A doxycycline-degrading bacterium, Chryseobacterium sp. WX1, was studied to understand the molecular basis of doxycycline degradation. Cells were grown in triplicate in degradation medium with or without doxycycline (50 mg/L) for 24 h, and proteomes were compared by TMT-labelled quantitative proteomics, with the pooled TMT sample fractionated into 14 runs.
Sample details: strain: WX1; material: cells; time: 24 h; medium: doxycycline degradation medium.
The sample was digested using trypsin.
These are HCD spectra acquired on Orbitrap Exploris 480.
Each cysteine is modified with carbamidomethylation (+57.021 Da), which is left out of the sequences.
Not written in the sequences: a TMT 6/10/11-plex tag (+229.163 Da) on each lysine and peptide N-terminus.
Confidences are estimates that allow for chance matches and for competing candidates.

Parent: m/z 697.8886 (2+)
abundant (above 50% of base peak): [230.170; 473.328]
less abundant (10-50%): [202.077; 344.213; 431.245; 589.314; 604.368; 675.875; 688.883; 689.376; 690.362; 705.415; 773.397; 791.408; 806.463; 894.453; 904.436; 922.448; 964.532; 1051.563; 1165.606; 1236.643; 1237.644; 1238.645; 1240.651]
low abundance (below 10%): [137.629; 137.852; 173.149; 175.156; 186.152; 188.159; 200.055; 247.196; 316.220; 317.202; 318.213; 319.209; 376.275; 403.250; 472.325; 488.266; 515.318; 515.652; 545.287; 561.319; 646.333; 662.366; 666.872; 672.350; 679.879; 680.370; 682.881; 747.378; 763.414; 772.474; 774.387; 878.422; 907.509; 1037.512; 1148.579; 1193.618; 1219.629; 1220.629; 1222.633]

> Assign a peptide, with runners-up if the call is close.
  NSGTTTMPK (prob. 0.99)

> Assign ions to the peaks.
whole tag at 230.17 | a1 at 316.22 | b1 at 344.21 | y1 at 376.28 | a2 at 403.25 | b2 at 431.25 | y2 at 473.33 | b3 at 488.27 | a4 at 561.32 | b4 at 589.31 | y3 at 604.37 | a5 at 662.37 | b5-H2O at 672.35 | p-H2O^2 at 688.88 | p-NH3^2 at 689.38 | b5 at 690.36 | y4 at 705.42 | a6 at 763.41 | b6-H2O at 773.40 | b6-NH3 at 774.39 | b6 at 791.41 | y5 at 806.46 | a7 at 894.45 | b7-H2O at 904.44 | y6 at 907.51 | b7 at 922.45 | y7 at 964.53 | y8 at 1051.56

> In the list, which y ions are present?
y1, y2, y3, y4, y5, y6, y7 and y8.

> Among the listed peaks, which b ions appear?
b1, b2, b3, b4, b5, b6 and b7.